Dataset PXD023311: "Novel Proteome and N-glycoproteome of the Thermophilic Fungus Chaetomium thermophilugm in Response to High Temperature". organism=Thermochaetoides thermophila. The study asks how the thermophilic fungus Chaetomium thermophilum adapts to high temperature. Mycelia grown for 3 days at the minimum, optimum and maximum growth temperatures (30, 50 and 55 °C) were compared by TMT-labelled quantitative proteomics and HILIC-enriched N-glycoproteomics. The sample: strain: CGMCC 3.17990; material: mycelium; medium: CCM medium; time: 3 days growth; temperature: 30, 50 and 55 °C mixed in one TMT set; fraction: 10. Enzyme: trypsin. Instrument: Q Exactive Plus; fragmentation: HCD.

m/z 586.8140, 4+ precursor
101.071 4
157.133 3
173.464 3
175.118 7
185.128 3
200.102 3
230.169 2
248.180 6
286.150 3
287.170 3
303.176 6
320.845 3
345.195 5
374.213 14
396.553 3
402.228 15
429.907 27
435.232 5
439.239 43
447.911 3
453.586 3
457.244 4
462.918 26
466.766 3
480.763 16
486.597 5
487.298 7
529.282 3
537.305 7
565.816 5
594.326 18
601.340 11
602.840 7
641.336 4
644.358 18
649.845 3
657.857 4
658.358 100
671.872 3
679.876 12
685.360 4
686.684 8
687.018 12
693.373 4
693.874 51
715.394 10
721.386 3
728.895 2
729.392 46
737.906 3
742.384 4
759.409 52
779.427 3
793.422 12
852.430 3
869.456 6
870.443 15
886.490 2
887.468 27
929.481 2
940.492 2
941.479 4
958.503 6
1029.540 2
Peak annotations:
175.12: y1
303.18: y2
374.21: y3
487.30: y4
601.34: y5
658.36: y6
759.41: y7
887.47: y8
958.50: y9
1029.54: y10
345.20: b1
480.76: b7(2+)
320.85: b7(3+)
537.31: b8(2+)
565.82: b9(2+)
594.33: b10(2+)
396.55: b10(3+)
439.24: b11(3+)
693.87: b12(2+)
462.92: b12(3+)
729.39: b13(2+)
486.60: b13(3+)
793.42: b14(2+)
529.28: b14(3+)
929.48: b17(2+)
286.15: y2-17
641.34: y6-17
742.38: y7-17
869.46: y8-18
870.44: y8-17
435.23: y8-18(2+)
940.49: y9-18
941.48: y9-17
649.85: b11-17(2+)
685.36: b12-17(2+)
157.13: int LA-28
185.13: int LA
200.10: int QA
101.07: imm Q
230.17: tag ion
Proposed peptides:
1. (tmt)-N(deam)GRPAPHLGGQAAQTGNLAQR 0.99
Mods: a TMT 6/10/11-plex tag on the N-terminus and deamidation on N1
Elemental formula: C95[13C]4H163N34[15N]O31
Error: -3.8 ppm
Share of listed intensity explained: 77%
Backbone bonds with an ion: 15 of 20
From protein: LsmAD domain-containing protein (CTHT_0015730, G0S224)
Position in protein: 658-678